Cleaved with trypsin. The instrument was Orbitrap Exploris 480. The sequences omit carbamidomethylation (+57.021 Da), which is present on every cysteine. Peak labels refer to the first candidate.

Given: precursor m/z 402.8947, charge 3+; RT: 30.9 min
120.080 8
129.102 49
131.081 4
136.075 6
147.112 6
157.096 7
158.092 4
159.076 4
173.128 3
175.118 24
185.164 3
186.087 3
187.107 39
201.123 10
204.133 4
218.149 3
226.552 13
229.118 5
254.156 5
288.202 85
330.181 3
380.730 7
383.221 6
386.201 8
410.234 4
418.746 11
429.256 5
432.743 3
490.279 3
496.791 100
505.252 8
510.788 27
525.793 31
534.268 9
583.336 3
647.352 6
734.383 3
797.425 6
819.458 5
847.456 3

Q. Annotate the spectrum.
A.
187.107 → y2 +PA
797.425 → y7
525.793 → y9 2+ +PR
157.096 → b2 +GV
254.156 → b5 2+ +PRP
380.730 → b7 2+ +RP
429.256 → b8 2+ +P
510.788 → b9 2+ +Y
490.279 → b5-NH3
129.102 → a2
136.075 → imm Y

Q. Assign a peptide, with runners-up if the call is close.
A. GVPRPRPPYPA (prob. 98%)

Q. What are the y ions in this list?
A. y2, y7 and y9.

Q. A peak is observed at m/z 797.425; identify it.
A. m/z 797.425 represents y7, namely the last 7 residues (PRPPYPA), charge 1+.

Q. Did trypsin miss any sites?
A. No site was missed.